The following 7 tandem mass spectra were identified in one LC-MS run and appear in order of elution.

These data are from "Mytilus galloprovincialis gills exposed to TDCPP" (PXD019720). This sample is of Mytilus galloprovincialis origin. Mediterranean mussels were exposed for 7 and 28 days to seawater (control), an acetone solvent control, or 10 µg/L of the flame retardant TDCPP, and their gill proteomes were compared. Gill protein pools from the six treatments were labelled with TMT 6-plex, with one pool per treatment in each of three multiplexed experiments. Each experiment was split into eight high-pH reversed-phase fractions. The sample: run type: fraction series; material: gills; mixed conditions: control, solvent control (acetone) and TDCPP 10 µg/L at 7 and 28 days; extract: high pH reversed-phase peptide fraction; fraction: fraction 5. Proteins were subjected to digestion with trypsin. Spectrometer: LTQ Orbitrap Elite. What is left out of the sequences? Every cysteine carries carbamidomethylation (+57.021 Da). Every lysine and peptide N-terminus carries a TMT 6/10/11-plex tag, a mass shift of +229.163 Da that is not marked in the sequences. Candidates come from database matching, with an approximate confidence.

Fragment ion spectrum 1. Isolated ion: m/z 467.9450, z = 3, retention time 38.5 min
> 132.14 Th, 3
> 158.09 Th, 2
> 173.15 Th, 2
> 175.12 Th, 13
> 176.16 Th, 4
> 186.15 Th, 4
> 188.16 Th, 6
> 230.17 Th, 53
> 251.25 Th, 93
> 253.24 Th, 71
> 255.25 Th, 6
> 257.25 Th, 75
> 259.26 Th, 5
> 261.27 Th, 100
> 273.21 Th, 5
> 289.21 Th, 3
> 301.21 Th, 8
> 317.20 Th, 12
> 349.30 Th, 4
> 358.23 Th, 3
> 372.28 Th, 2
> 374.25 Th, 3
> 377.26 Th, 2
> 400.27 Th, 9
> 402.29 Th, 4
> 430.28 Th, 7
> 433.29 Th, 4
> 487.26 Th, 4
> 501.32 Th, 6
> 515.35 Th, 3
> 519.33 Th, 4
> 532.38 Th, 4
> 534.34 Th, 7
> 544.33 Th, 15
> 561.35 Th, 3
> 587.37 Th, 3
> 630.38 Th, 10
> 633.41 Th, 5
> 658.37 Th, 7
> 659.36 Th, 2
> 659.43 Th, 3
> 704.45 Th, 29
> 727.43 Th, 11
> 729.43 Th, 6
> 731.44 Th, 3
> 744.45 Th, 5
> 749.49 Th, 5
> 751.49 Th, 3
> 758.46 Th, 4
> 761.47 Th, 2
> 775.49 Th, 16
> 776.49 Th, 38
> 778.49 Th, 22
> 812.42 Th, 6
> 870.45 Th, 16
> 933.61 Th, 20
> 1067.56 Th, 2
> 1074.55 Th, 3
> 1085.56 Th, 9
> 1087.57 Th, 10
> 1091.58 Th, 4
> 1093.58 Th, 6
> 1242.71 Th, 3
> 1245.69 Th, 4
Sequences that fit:
1. SINNPDKR - 90%
Modified residues: only the fixed ones; Error: -0.7 ppm; Bonds covered: 6 of 7; Species: Mytilus galloprovincialis; Precursor neutral mass: 1400.813 Da
Peak labels:
> 132.14 Th, 3 [?]
> 158.09 Th, 2 [y1-NH3]
> 173.15 Th, 2 [?]
> 175.12 Th, 13 [y1]
> 176.16 Th, 4 [?]
> 186.15 Th, 4 [?]
> 188.16 Th, 6 [?]
> 230.17 Th, 53 [whole tag]
> 251.25 Th, 93 [?]
> 253.24 Th, 71 [?]
> 255.25 Th, 6 [?]
> 257.25 Th, 75 [?]
> 259.26 Th, 5 [?]
> 261.27 Th, 100 [?]
> 273.21 Th, 5 [?]
> 289.21 Th, 3 [a1]
> 301.21 Th, 8 [?]
> 317.20 Th, 12 [b1]
> 349.30 Th, 4 [?]
> 358.23 Th, 3 [?]
> 372.28 Th, 2 [?]
> 374.25 Th, 3 [?]
> 377.26 Th, 2 [?]
> 400.27 Th, 9 [?]
> 402.29 Th, 4 [a2]
> 430.28 Th, 7 [b2]
> 433.29 Th, 4 [?]
> 487.26 Th, 4 [?]
> 501.32 Th, 6 [?]
> 515.35 Th, 3 [y2-NH3]
> 519.33 Th, 4 [?]
> 532.38 Th, 4 [y2]
> 534.34 Th, 7 [?]
> 544.33 Th, 15 [b3]
> 561.35 Th, 3 [?]
> 587.37 Th, 3 [?]
> 630.38 Th, 10 [y3-NH3]
> 633.41 Th, 5 [?]
> 658.37 Th, 7 [b4]
> 659.36 Th, 2 [?]
> 659.43 Th, 3 [?]
> 704.45 Th, 29 [?]
> 727.43 Th, 11 [y4-NH3]
> 729.43 Th, 6 [?]
> 731.44 Th, 3 [?]
> 744.45 Th, 5 [y4]
> 749.49 Th, 5 [?]
> 751.49 Th, 3 [?]
> 758.46 Th, 4 [?]
> 761.47 Th, 2 [?]
> 775.49 Th, 16 [?]
> 776.49 Th, 38 [?]
> 778.49 Th, 22 [?]
> 812.42 Th, 6 [?]
> 870.45 Th, 16 [b6]
> 933.61 Th, 20 [?]
> 1067.56 Th, 2 [?]
> 1074.55 Th, 3 [?]
> 1085.56 Th, 9 [?]
> 1087.57 Th, 10 [?]
> 1091.58 Th, 4 [?]
> 1093.58 Th, 6 [?]
> 1242.71 Th, 3 [?]
> 1245.69 Th, 4 [?]

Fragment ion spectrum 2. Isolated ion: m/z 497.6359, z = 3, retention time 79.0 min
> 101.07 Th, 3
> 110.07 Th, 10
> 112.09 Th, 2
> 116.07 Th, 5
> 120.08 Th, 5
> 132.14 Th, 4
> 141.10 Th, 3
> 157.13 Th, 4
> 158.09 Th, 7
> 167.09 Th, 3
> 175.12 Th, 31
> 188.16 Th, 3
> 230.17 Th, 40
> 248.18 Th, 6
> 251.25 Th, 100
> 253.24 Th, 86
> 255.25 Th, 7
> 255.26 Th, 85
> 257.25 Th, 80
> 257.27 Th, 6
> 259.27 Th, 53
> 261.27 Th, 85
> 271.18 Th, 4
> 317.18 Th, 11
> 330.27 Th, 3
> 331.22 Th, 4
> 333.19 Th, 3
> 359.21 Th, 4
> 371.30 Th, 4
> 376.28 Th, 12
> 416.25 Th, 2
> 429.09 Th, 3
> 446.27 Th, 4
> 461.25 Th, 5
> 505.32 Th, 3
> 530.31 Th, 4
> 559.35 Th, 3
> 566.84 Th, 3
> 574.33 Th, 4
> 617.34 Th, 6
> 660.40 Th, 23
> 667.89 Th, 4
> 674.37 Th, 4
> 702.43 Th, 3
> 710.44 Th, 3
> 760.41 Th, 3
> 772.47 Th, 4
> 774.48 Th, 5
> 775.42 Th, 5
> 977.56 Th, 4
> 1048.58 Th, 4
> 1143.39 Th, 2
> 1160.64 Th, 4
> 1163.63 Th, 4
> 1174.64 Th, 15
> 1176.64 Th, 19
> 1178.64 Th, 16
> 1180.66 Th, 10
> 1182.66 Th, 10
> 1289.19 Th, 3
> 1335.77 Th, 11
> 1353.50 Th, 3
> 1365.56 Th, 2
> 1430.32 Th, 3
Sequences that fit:
1. EKDTLSALR - 90%
Modified residues: only the fixed ones; Error: -0.7 ppm; Bonds covered: 7 of 8; Species: Mytilus galloprovincialis; Precursor neutral mass: 1489.886 Da
Peak labels:
> 101.07 Th, 3 [?]
> 110.07 Th, 10 [?]
> 112.09 Th, 2 [immonium R-NH3]
> 116.07 Th, 5 [?]
> 120.08 Th, 5 [?]
> 132.14 Th, 4 [?]
> 141.10 Th, 3 [?]
> 157.13 Th, 4 [?]
> 158.09 Th, 7 [y1-NH3]
> 167.09 Th, 3 [?]
> 175.12 Th, 31 [y1]
> 188.16 Th, 3 [?]
> 230.17 Th, 40 [whole tag]
> 248.18 Th, 6 [?]
> 251.25 Th, 100 [?]
> 253.24 Th, 86 [?]
> 255.25 Th, 7 [?]
> 255.26 Th, 85 [?]
> 257.25 Th, 80 [?]
> 257.27 Th, 6 [?]
> 259.27 Th, 53 [?]
> 261.27 Th, 85 [?]
> 271.18 Th, 4 [y2-NH3]
> 317.18 Th, 11 [?]
> 330.27 Th, 3 [?]
> 331.22 Th, 4 [a1]
> 333.19 Th, 3 [?]
> 359.21 Th, 4 [b1]
> 371.30 Th, 4 [?]
> 376.28 Th, 12 [?]
> 416.25 Th, 2 [b3(2+)]
> 429.09 Th, 3 [?]
> 446.27 Th, 4 [y4]
> 461.25 Th, 5 [?]
> 505.32 Th, 3 [?]
> 530.31 Th, 4 [?]
> 559.35 Th, 3 [y5]
> 566.84 Th, 3 [b6(2+)]
> 574.33 Th, 4 [?]
> 617.34 Th, 6 [?]
> 660.40 Th, 23 [y6]
> 667.89 Th, 4 [?]
> 674.37 Th, 4 [?]
> 702.43 Th, 3 [?]
> 710.44 Th, 3 [?]
> 760.41 Th, 3 [?]
> 772.47 Th, 4 [?]
> 774.48 Th, 5 [?]
> 775.42 Th, 5 [y7]
> 977.56 Th, 4 [?]
> 1048.58 Th, 4 [?]
> 1143.39 Th, 2 [?]
> 1160.64 Th, 4 [?]
> 1163.63 Th, 4 [?]
> 1174.64 Th, 15 [?]
> 1176.64 Th, 19 [?]
> 1178.64 Th, 16 [?]
> 1180.66 Th, 10 [?]
> 1182.66 Th, 10 [?]
> 1289.19 Th, 3 [?]
> 1335.77 Th, 11 [?]
> 1353.50 Th, 3 [?]
> 1365.56 Th, 2 [?]
> 1430.32 Th, 3 [?]

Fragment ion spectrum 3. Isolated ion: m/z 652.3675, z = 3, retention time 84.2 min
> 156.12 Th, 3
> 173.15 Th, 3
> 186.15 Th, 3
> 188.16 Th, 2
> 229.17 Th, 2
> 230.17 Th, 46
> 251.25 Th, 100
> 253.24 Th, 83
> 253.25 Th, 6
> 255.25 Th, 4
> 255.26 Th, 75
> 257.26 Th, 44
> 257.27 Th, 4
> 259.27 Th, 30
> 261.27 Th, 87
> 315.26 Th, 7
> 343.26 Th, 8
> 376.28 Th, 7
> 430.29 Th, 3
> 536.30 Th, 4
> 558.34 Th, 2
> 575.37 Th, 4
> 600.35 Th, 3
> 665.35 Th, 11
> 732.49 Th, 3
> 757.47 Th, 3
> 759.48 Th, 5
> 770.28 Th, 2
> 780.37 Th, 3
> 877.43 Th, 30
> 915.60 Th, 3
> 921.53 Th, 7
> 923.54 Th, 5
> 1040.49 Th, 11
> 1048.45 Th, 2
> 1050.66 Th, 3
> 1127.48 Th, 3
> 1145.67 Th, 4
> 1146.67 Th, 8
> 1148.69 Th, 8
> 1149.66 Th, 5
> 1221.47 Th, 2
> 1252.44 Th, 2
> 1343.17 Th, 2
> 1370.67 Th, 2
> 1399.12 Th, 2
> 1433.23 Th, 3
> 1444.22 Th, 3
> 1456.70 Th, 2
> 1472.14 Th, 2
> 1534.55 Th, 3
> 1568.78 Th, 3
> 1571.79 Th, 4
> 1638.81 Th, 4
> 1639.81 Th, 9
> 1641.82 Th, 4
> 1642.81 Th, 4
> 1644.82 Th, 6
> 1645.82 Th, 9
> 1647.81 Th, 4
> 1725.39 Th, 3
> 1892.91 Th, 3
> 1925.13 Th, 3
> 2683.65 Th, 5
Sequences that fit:
1. LSGAKYPDECK - 90%
Modified residues: only the fixed ones; Error: +0.2 ppm; Bonds covered: 9 of 10; Species: Mytilus galloprovincialis; Precursor neutral mass: 1954.081 Da
Peak labels:
> 156.12 Th, 3 [?]
> 173.15 Th, 3 [?]
> 186.15 Th, 3 [?]
> 188.16 Th, 2 [?]
> 229.17 Th, 2 [?]
> 230.17 Th, 46 [whole tag]
> 251.25 Th, 100 [?]
> 253.24 Th, 83 [?]
> 253.25 Th, 6 [?]
> 255.25 Th, 4 [?]
> 255.26 Th, 75 [?]
> 257.26 Th, 44 [?]
> 257.27 Th, 4 [?]
> 259.27 Th, 30 [?]
> 261.27 Th, 87 [?]
> 315.26 Th, 7 [a1]
> 343.26 Th, 8 [b1]
> 376.28 Th, 7 [y1]
> 430.29 Th, 3 [b2]
> 536.30 Th, 4 [y2]
> 558.34 Th, 2 [b4]
> 575.37 Th, 4 [?]
> 600.35 Th, 3 [?]
> 665.35 Th, 11 [y3]
> 732.49 Th, 3 [?]
> 757.47 Th, 3 [?]
> 759.48 Th, 5 [?]
> 770.28 Th, 2 [?]
> 780.37 Th, 3 [y4]
> 877.43 Th, 30 [y5]
> 915.60 Th, 3 [b5]
> 921.53 Th, 7 [?]
> 923.54 Th, 5 [?]
> 1040.49 Th, 11 [y6]
> 1048.45 Th, 2 [?]
> 1050.66 Th, 3 [?]
> 1127.48 Th, 3 [?]
> 1145.67 Th, 4 [?]
> 1146.67 Th, 8 [?]
> 1148.69 Th, 8 [?]
> 1149.66 Th, 5 [?]
> 1221.47 Th, 2 [?]
> 1252.44 Th, 2 [?]
> 1343.17 Th, 2 [?]
> 1370.67 Th, 2 [?]
> 1399.12 Th, 2 [?]
> 1433.23 Th, 3 [?]
> 1444.22 Th, 3 [?]
> 1456.70 Th, 2 [?]
> 1472.14 Th, 2 [?]
> 1534.55 Th, 3 [?]
> 1568.78 Th, 3 [?]
> 1571.79 Th, 4 [?]
> 1638.81 Th, 4 [?]
> 1639.81 Th, 9 [?]
> 1641.82 Th, 4 [?]
> 1642.81 Th, 4 [?]
> 1644.82 Th, 6 [?]
> 1645.82 Th, 9 [?]
> 1647.81 Th, 4 [?]
> 1725.39 Th, 3 [?]
> 1892.91 Th, 3 [?]
> 1925.13 Th, 3 [?]
> 2683.65 Th, 5 [?]

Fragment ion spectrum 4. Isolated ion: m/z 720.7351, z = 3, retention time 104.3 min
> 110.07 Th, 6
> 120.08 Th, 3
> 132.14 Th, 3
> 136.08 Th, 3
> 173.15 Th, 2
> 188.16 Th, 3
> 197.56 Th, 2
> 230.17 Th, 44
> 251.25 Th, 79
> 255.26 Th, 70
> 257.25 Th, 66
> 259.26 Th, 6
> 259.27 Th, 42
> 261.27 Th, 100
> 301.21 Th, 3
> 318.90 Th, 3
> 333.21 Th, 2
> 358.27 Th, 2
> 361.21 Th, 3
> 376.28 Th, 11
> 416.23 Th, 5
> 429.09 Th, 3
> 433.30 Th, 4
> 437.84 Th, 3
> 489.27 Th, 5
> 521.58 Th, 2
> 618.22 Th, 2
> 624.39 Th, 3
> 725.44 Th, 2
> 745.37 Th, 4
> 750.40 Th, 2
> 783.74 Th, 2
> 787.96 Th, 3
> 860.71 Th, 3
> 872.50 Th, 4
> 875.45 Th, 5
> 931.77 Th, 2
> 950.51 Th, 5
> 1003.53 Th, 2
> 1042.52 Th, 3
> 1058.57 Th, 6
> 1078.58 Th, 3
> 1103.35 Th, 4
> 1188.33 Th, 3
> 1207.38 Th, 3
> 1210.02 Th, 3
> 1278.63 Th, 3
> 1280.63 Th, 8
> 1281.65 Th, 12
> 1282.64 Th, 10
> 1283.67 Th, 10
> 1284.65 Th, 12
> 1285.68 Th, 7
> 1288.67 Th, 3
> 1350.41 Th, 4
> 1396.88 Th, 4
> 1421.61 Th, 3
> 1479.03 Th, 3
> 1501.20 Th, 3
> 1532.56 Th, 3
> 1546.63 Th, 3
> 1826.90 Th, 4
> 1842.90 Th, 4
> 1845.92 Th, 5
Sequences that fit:
1. ADSNQKGEFTFTK - 90%
Modified residues: only the fixed ones; Error: +0.2 ppm; Bonds covered: 8 of 12; Precursor neutral mass: 2159.183 Da
Peak labels:
> 110.07 Th, 6 [?]
> 120.08 Th, 3 [immonium F]
> 132.14 Th, 3 [?]
> 136.08 Th, 3 [?]
> 173.15 Th, 2 [?]
> 188.16 Th, 3 [?]
> 197.56 Th, 2 [?]
> 230.17 Th, 44 [whole tag]
> 251.25 Th, 79 [?]
> 255.26 Th, 70 [?]
> 257.25 Th, 66 [?]
> 259.26 Th, 6 [?]
> 259.27 Th, 42 [?]
> 261.27 Th, 100 [?]
> 301.21 Th, 3 [b1]
> 318.90 Th, 3 [?]
> 333.21 Th, 2 [?]
> 358.27 Th, 2 [y1-H2O]
> 361.21 Th, 3 [?]
> 376.28 Th, 11 [y1]
> 416.23 Th, 5 [b2]
> 429.09 Th, 3 [?]
> 433.30 Th, 4 [?]
> 437.84 Th, 3 [?]
> 489.27 Th, 5 [?]
> 521.58 Th, 2 [?]
> 618.22 Th, 2 [?]
> 624.39 Th, 3 [y3]
> 725.44 Th, 2 [y4]
> 745.37 Th, 4 [b5]
> 750.40 Th, 2 [?]
> 783.74 Th, 2 [?]
> 787.96 Th, 3 [?]
> 860.71 Th, 3 [?]
> 872.50 Th, 4 [y5]
> 875.45 Th, 5 [?]
> 931.77 Th, 2 [?]
> 950.51 Th, 5 [?]
> 1003.53 Th, 2 [?]
> 1042.52 Th, 3 [?]
> 1058.57 Th, 6 [y7]
> 1078.58 Th, 3 [?]
> 1103.35 Th, 4 [?]
> 1188.33 Th, 3 [?]
> 1207.38 Th, 3 [?]
> 1210.02 Th, 3 [?]
> 1278.63 Th, 3 [?]
> 1280.63 Th, 8 [?]
> 1281.65 Th, 12 [?]
> 1282.64 Th, 10 [?]
> 1283.67 Th, 10 [?]
> 1284.65 Th, 12 [?]
> 1285.68 Th, 7 [?]
> 1288.67 Th, 3 [b8]
> 1350.41 Th, 4 [?]
> 1396.88 Th, 4 [?]
> 1421.61 Th, 3 [?]
> 1479.03 Th, 3 [?]
> 1501.20 Th, 3 [?]
> 1532.56 Th, 3 [?]
> 1546.63 Th, 3 [?]
> 1826.90 Th, 4 [?]
> 1842.90 Th, 4 [?]
> 1845.92 Th, 5 [?]

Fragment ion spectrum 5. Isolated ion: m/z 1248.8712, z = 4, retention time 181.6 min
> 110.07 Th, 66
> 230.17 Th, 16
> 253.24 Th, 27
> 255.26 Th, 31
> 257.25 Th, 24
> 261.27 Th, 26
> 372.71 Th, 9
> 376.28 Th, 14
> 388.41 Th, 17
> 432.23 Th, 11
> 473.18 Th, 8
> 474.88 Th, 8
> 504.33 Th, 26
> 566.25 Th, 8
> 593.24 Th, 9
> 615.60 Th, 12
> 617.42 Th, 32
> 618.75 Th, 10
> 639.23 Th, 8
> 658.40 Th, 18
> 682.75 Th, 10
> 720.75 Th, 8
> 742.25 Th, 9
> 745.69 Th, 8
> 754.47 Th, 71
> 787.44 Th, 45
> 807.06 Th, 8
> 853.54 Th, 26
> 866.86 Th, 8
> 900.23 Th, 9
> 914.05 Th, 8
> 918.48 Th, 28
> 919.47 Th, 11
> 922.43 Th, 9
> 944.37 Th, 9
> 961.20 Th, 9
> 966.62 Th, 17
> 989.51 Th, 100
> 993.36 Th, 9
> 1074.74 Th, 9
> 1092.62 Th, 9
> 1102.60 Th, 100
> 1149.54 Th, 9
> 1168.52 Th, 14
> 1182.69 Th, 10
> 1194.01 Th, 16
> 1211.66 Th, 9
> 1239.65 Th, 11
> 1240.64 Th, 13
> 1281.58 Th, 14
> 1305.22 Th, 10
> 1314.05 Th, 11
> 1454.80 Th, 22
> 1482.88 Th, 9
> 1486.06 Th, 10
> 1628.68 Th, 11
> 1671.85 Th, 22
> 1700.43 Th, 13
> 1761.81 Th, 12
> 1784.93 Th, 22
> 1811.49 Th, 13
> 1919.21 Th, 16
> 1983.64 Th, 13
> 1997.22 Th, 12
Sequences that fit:
1. DSILEMALHVNDHDEMIIHADAEHLELGCASNSEIVHLQK - 90%
Modified residues: only the fixed ones; Error: -1.3 ppm; Bonds covered: 17 of 39; Precursor neutral mass: 4991.456 Da
Peak labels:
> 110.07 Th, 66 [immonium H]
> 230.17 Th, 16 [whole tag]
> 253.24 Th, 27 [?]
> 255.26 Th, 31 [?]
> 257.25 Th, 24 [?]
> 261.27 Th, 26 [?]
> 372.71 Th, 9 [?]
> 376.28 Th, 14 [y1]
> 388.41 Th, 17 [?]
> 432.23 Th, 11 [b2]
> 473.18 Th, 8 [?]
> 474.88 Th, 8 [?]
> 504.33 Th, 26 [y2]
> 566.25 Th, 8 [?]
> 593.24 Th, 9 [?]
> 615.60 Th, 12 [?]
> 617.42 Th, 32 [y3]
> 618.75 Th, 10 [?]
> 639.23 Th, 8 [?]
> 658.40 Th, 18 [b4]
> 682.75 Th, 10 [?]
> 720.75 Th, 8 [?]
> 742.25 Th, 9 [?]
> 745.69 Th, 8 [?]
> 754.47 Th, 71 [y4]
> 787.44 Th, 45 [b5]
> 807.06 Th, 8 [?]
> 853.54 Th, 26 [y5]
> 866.86 Th, 8 [?]
> 900.23 Th, 9 [?]
> 914.05 Th, 8 [?]
> 918.48 Th, 28 [b6]
> 919.47 Th, 11 [?]
> 922.43 Th, 9 [?]
> 944.37 Th, 9 [?]
> 961.20 Th, 9 [?]
> 966.62 Th, 17 [y6]
> 989.51 Th, 100 [b7]
> 993.36 Th, 9 [?]
> 1074.74 Th, 9 [?]
> 1092.62 Th, 9 [?]
> 1102.60 Th, 100 [b8]
> 1149.54 Th, 9 [?]
> 1168.52 Th, 14 [?]
> 1182.69 Th, 10 [y8]
> 1194.01 Th, 16 [?]
> 1211.66 Th, 9 [a9]
> 1239.65 Th, 11 [b9]
> 1240.64 Th, 13 [?]
> 1281.58 Th, 14 [?]
> 1305.22 Th, 10 [?]
> 1314.05 Th, 11 [?]
> 1454.80 Th, 22 [y11]
> 1482.88 Th, 9 [?]
> 1486.06 Th, 10 [?]
> 1628.68 Th, 11 [?]
> 1671.85 Th, 22 [y13]
> 1700.43 Th, 13 [?]
> 1761.81 Th, 12 [?]
> 1784.93 Th, 22 [y14]
> 1811.49 Th, 13 [?]
> 1919.21 Th, 16 [?]
> 1983.64 Th, 13 [?]
> 1997.22 Th, 12 [?]

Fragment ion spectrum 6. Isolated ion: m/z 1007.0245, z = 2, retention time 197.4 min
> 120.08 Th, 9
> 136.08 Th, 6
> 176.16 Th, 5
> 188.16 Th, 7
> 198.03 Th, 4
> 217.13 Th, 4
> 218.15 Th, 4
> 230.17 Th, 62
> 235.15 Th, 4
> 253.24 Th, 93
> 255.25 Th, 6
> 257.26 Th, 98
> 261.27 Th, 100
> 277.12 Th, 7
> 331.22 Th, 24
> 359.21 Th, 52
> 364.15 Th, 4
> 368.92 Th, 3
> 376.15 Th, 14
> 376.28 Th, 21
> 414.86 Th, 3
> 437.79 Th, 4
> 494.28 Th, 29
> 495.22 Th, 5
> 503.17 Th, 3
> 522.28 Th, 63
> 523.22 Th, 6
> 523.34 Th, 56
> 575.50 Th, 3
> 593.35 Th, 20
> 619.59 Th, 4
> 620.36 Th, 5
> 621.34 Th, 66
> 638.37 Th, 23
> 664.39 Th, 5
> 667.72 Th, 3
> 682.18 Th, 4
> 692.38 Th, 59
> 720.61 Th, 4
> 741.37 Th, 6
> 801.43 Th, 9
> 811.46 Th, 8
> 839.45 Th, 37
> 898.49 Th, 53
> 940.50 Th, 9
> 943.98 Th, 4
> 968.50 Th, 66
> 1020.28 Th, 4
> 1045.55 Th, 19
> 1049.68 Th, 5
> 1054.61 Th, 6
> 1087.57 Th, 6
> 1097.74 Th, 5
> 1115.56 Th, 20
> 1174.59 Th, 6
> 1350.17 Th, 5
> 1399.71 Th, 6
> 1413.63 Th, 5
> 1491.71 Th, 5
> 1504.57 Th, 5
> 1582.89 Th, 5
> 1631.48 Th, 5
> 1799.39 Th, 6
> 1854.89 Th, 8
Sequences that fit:
1. EYVAFEFPYDFK - 99%
Modified residues: only the fixed ones; Error: +0.4 ppm; Bonds covered: 11 of 11; Species: Mytilus galloprovincialis; Precursor neutral mass: 2012.034 Da
Peak labels:
> 120.08 Th, 9 [immonium F]
> 136.08 Th, 6 [immonium Y]
> 176.16 Th, 5 [?]
> 188.16 Th, 7 [?]
> 198.03 Th, 4 [?]
> 217.13 Th, 4 [?]
> 218.15 Th, 4 [?]
> 230.17 Th, 62 [whole tag]
> 235.15 Th, 4 [?]
> 253.24 Th, 93 [?]
> 255.25 Th, 6 [?]
> 257.26 Th, 98 [?]
> 261.27 Th, 100 [?]
> 277.12 Th, 7 [FE internal]
> 331.22 Th, 24 [a1]
> 359.21 Th, 52 [b1]
> 364.15 Th, 4 [?]
> 368.92 Th, 3 [?]
> 376.15 Th, 14 [PYD internal]
> 376.28 Th, 21 [y1]
> 414.86 Th, 3 [?]
> 437.79 Th, 4 [?]
> 494.28 Th, 29 [a2]
> 495.22 Th, 5 [AFEF internal]
> 503.17 Th, 3 [?]
> 522.28 Th, 63 [b2]
> 523.22 Th, 6 [FPYD internal]
> 523.34 Th, 56 [y2]
> 575.50 Th, 3 [?]
> 593.35 Th, 20 [a3]
> 619.59 Th, 4 [?]
> 620.36 Th, 5 [y3-H2O]
> 621.34 Th, 66 [b3]
> 638.37 Th, 23 [y3]
> 664.39 Th, 5 [a4]
> 667.72 Th, 3 [?]
> 682.18 Th, 4 [?]
> 692.38 Th, 59 [b4]
> 720.61 Th, 4 [?]
> 741.37 Th, 6 [?]
> 801.43 Th, 9 [y4]
> 811.46 Th, 8 [a5]
> 839.45 Th, 37 [b5]
> 898.49 Th, 53 [y5]
> 940.50 Th, 9 [a6]
> 943.98 Th, 4 [?]
> 968.50 Th, 66 [b6]
> 1020.28 Th, 4 [?]
> 1045.55 Th, 19 [y6]
> 1049.68 Th, 5 [?]
> 1054.61 Th, 6 [?]
> 1087.57 Th, 6 [a7]
> 1097.74 Th, 5 [?]
> 1115.56 Th, 20 [b7]
> 1174.59 Th, 6 [y7]
> 1350.17 Th, 5 [?]
> 1399.71 Th, 6 [?]
> 1413.63 Th, 5 [?]
> 1491.71 Th, 5 [?]
> 1504.57 Th, 5 [?]
> 1582.89 Th, 5 [?]
> 1631.48 Th, 5 [?]
> 1799.39 Th, 6 [?]
> 1854.89 Th, 8 [?]

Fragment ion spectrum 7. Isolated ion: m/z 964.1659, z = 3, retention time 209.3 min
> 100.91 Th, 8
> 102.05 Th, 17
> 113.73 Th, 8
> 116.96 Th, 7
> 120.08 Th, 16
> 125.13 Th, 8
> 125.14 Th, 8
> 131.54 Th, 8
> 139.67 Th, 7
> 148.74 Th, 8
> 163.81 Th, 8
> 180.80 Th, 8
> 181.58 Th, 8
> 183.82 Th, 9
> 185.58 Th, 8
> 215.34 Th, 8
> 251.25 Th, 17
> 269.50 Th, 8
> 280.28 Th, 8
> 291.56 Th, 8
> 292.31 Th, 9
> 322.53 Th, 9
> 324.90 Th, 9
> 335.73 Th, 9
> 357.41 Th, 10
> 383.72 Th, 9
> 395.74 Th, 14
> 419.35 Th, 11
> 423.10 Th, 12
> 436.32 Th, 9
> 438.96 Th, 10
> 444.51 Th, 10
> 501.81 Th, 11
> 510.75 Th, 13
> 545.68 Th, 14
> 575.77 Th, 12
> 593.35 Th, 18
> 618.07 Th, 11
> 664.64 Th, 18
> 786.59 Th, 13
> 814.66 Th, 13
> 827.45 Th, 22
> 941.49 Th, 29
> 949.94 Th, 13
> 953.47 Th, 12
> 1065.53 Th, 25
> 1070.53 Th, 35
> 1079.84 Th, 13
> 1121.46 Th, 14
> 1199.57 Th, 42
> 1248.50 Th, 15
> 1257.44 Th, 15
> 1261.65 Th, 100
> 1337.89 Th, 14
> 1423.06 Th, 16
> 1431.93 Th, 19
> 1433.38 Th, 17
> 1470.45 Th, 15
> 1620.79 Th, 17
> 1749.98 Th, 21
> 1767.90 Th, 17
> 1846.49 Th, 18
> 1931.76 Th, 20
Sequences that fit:
1. YVTFSGGEELFGLPVTQYQELQR - 90%
Modified residues: only the fixed ones; Error: +0.2 ppm; Bonds covered: 7 of 22; Species: Mytilus galloprovincialis; Precursor neutral mass: 2889.476 Da
Peak labels:
> 100.91 Th, 8 [?]
> 102.05 Th, 17 [immonium E]
> 113.73 Th, 8 [?]
> 116.96 Th, 7 [?]
> 120.08 Th, 16 [immonium F]
> 125.13 Th, 8 [?]
> 125.14 Th, 8 [?]
> 131.54 Th, 8 [?]
> 139.67 Th, 7 [?]
> 148.74 Th, 8 [?]
> 163.81 Th, 8 [?]
> 180.80 Th, 8 [?]
> 181.58 Th, 8 [?]
> 183.82 Th, 9 [?]
> 185.58 Th, 8 [?]
> 215.34 Th, 8 [?]
> 251.25 Th, 17 [?]
> 269.50 Th, 8 [?]
> 280.28 Th, 8 [?]
> 291.56 Th, 8 [?]
> 292.31 Th, 9 [?]
> 322.53 Th, 9 [?]
> 324.90 Th, 9 [?]
> 335.73 Th, 9 [?]
> 357.41 Th, 10 [?]
> 383.72 Th, 9 [?]
> 395.74 Th, 14 [?]
> 419.35 Th, 11 [?]
> 423.10 Th, 12 [?]
> 436.32 Th, 9 [?]
> 438.96 Th, 10 [?]
> 444.51 Th, 10 [?]
> 501.81 Th, 11 [?]
> 510.75 Th, 13 [?]
> 545.68 Th, 14 [?]
> 575.77 Th, 12 [?]
> 593.35 Th, 18 [b3]
> 618.07 Th, 11 [?]
> 664.64 Th, 18 [?]
> 786.59 Th, 13 [?]
> 814.66 Th, 13 [?]
> 827.45 Th, 22 [b5]
> 941.49 Th, 29 [b7]
> 949.94 Th, 13 [?]
> 953.47 Th, 12 [?]
> 1065.53 Th, 25 [y8]
> 1070.53 Th, 35 [b8]
> 1079.84 Th, 13 [?]
> 1121.46 Th, 14 [?]
> 1199.57 Th, 42 [b9]
> 1248.50 Th, 15 [?]
> 1257.44 Th, 15 [?]
> 1261.65 Th, 100 [y10]
> 1337.89 Th, 14 [?]
> 1423.06 Th, 16 [?]
> 1431.93 Th, 19 [?]
> 1433.38 Th, 17 [?]
> 1470.45 Th, 15 [?]
> 1620.79 Th, 17 [?]
> 1749.98 Th, 21 [?]
> 1767.90 Th, 17 [?]
> 1846.49 Th, 18 [?]
> 1931.76 Th, 20 [?]